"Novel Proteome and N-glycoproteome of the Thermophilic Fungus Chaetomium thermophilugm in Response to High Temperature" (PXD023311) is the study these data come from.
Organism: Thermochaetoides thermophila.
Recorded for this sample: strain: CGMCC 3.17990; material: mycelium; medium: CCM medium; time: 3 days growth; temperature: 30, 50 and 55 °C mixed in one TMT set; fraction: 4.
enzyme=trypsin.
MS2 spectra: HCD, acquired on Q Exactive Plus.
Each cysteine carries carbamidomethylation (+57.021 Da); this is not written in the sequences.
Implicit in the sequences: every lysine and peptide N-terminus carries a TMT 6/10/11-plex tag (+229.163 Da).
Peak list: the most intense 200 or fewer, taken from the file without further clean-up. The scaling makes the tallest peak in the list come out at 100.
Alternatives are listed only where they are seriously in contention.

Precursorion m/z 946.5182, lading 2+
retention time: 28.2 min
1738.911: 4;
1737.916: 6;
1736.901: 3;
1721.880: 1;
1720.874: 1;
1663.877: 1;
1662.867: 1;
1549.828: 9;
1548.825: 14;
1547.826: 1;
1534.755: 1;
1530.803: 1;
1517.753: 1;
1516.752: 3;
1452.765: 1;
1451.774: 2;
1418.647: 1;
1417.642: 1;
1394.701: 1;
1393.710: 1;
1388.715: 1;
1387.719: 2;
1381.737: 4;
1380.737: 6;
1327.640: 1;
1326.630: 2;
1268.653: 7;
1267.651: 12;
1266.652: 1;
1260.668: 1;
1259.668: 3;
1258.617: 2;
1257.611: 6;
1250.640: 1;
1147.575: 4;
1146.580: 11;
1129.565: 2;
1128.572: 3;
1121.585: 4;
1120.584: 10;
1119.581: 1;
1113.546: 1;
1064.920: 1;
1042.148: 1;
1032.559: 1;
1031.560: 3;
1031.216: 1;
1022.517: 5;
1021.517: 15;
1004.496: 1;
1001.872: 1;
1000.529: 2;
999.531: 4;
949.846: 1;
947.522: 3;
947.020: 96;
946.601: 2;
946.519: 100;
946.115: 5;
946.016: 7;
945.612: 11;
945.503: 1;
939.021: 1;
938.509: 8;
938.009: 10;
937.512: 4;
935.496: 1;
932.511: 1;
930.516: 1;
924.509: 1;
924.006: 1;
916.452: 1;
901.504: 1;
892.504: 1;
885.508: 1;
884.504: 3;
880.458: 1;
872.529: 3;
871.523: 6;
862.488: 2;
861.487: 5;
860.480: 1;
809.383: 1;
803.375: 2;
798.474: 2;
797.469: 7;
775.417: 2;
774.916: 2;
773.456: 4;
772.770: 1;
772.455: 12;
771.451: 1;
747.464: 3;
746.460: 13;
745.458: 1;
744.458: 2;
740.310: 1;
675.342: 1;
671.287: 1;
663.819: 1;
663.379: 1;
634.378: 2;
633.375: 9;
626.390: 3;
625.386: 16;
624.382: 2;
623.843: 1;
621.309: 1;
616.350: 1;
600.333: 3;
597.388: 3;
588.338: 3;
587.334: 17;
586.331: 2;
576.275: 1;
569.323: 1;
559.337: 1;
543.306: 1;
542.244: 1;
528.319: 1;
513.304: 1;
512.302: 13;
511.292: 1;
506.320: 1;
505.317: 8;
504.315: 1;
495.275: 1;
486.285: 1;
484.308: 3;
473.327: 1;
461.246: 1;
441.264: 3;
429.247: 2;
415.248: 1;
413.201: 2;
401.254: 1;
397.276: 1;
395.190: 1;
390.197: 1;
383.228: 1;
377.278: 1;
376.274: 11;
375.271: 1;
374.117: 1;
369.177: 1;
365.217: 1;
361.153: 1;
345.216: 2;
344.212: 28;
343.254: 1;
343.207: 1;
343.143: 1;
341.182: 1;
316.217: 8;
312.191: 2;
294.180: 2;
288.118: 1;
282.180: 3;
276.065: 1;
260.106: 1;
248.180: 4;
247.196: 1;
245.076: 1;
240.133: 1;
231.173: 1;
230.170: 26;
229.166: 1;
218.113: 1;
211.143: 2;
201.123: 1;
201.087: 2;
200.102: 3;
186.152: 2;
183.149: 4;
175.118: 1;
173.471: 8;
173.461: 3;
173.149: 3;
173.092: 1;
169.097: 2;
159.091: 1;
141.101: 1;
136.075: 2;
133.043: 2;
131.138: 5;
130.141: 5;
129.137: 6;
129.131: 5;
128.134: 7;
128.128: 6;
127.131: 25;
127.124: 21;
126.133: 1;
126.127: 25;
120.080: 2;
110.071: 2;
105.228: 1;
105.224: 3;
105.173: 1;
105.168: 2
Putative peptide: NPALFVCDIQEK
Confidence in the match: confident
Next best: nothing close
Chemical formula: C79[13C]8H140N18[15N]2O24S; Calculated monoisotopic mass: 1891.0279 Da; Error: -3.2 ppm; Bonds covered: 11 of 11; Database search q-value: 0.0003
Fragment assignments: p++ at 946.519 | p++ isotope at 947.020 | b1+ at 344.212 | intact tag at 230.170 | tag reporter at 126.127 | tag reporter at 127.131 | tag reporter at 127.124 | b4+ at 625.386 | y6+ at 1021.517 | y11+ at 1548.825 | y4+ at 746.460 | b3+ at 512.302 | y8+ at 1267.651 | b5+ at 772.455 | y1+ at 376.274 | b8+ at 1146.580 | p-NH3++ at 938.009 | y7+ at 1120.584 | y11+ isotope at 1549.828 | y3+ at 633.375 | p-NH3++ isotope at 938.509 | a1+ at 316.217 | y2+ at 505.317 | y8+ isotope at 1268.653 | tag reporter at 128.134 | tag reporter at 129.137 | tag reporter at 128.128 | b6+ at 871.523 | y9+ at 1380.737 | y6+ isotope at 1022.517 | tag reporter at 130.141 | tag reporter at 129.131 | y5+ at 861.487 | tag reporter at 131.138 | b5+ isotope at 773.456 | y7+ isotope at 1121.585 | y9+ isotope at 1381.737 | p-H2O++ at 937.512 | b8+ isotope at 1147.575 | b8-H2O+ at 1128.572 | y4+ isotope at 747.464 | a3+ at 484.308 | internal PAL at 282.180 | b6+ isotope at 872.529 | p++ 2nd isotope at 947.522 | a4+ at 597.388 | b11+ at 1516.752 | b4+ isotope at 626.390 | b2+ at 441.264 | b9+ at 1259.668 | b7+ at 1031.560 | b1+ isotope at 345.216 | y11++ isotope at 775.417 | internal PA at 169.097 | internal PALF at 429.247 | immonium C(cam) at 133.043 | y11++ at 774.916 | b10+ at 1387.719 | y3+ isotope at 634.378 | immonium F at 120.080 | y10+ at 1451.774 | y5+ isotope at 862.488 | a5+ at 744.458 | b11+ isotope at 1517.753 | b9+ isotope at 1260.668 | intact tag isotope at 231.173 | b10+ isotope at 1388.715 | y3-NH3+ at 616.350 | b3+ isotope at 513.304 | b3-NH3+ at 495.275 | y11-H2O+ at 1530.803 | internal CD at 276.065 | internal PALFV at 528.319 | y6-NH3+ at 1004.496 | y1+ isotope at 377.278 | internal VC at 260.106 | a5+ isotope at 745.458 | internal PA-CO at 141.101 | y2+ isotope at 506.320 | b7+ isotope at 1032.559 | tag reporter at 126.133